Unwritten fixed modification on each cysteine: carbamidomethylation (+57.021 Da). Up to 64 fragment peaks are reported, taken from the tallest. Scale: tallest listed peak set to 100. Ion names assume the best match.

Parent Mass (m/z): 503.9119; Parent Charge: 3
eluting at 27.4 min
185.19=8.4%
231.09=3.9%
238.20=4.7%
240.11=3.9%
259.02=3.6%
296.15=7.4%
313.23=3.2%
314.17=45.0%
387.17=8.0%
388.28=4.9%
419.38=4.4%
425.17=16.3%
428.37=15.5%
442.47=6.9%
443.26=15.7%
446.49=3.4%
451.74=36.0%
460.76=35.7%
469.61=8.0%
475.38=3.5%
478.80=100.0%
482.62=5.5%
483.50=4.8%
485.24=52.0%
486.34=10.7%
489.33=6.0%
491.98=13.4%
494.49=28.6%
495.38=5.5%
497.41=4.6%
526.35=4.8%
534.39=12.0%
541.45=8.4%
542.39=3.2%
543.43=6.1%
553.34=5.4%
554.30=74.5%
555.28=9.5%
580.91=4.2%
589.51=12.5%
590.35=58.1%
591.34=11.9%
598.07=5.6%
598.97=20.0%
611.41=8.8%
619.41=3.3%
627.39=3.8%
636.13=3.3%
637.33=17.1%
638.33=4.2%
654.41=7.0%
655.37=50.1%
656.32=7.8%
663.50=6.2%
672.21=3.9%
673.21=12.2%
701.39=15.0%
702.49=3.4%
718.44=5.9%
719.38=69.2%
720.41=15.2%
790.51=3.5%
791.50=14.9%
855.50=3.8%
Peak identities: y1 +R(+10) (185.19), y2 +E (314.17), y3 +E (443.26), y4 +F (590.35), y5 +E (719.38), y6 +K(+8) (855.50), y6++ (428.37), y7++ +T (478.80), y8++ +E (543.43), b3 +R(+10)EE (425.17), b4 +E (554.30), b5 +T (655.37), b6 +K(+8) (791.50), b7++ +E (460.76), y5-H2O (701.39), b5-H2O (637.33), b6-H2O++ (387.17), b7-H2O++ (451.74), b8++ or y8-H2O++ (534.39), b9++ or y9-H2O++ (598.97), b4 isotope (555.28), y4 isotope (591.34), b5 isotope (656.32), y5-H2O isotope (702.49), y5 isotope (720.41)
Sequence: R(+10)EEETK(+8)EFEER(+10) 99%
Modified residues: a heavy SILAC label on R1, a heavy SILAC label on K6 and a heavy SILAC label on R11
Chemical formula: C43[13C]18H96N8[15N]10O25
Share of listed intensity explained: 69%
Precursor neutral mass: 1508.714 Da

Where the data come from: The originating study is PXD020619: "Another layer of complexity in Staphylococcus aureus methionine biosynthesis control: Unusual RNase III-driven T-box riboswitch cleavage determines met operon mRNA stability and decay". Biological source: Staphylococcus aureus subsp. aureus str. Newman. Proteolytic enzyme: trypsin. Which fragmentation method? CID. Low-resolution MS/MS; allow 0.5 m/z on fragment masses.